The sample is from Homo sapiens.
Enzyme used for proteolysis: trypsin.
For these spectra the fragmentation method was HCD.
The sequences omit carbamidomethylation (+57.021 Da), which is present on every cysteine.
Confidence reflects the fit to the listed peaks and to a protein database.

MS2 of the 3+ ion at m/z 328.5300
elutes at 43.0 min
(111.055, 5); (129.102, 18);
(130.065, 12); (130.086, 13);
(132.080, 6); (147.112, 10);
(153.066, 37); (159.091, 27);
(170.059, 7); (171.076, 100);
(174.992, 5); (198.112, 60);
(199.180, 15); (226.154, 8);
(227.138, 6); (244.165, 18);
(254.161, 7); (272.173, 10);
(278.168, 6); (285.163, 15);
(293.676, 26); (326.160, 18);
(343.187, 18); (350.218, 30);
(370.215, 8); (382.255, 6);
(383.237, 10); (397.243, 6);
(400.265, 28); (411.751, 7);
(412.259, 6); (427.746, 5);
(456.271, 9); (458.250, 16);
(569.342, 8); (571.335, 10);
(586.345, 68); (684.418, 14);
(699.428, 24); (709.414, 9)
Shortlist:
1. (+42.01)-EILWRPK, probable, 90%
PTMs: acetylation on the N-terminus
Formula: C47H74N12O11
Cleavages seen: 5 of 6
Protein: Asparagine synthetase [glutamine-hydrolyzing] (ASNS, P08243)
Residues: 461-467
Taxon: Homo sapiens
Neutral mass: 982.568 Da
Peaks accounted for:
m/z 147.112: y(1) +K
m/z 244.165: y(2) +P
m/z 400.265: y(3) +R
m/z 586.345: y(4) +W
m/z 293.676: y(4)^2
m/z 699.428: y(5) +L
m/z 350.218: y(5)^2
m/z 129.102: y(1)-H2O
m/z 130.086: y(1)-NH3
m/z 226.154: y(2)-H2O
m/z 227.138: y(2)-NH3
m/z 382.255: y(3)-H2O
m/z 383.237: y(3)-NH3
m/z 285.163: y(4)-NH3^2
m/z 456.271: internal LWR
m/z 159.091: immonium W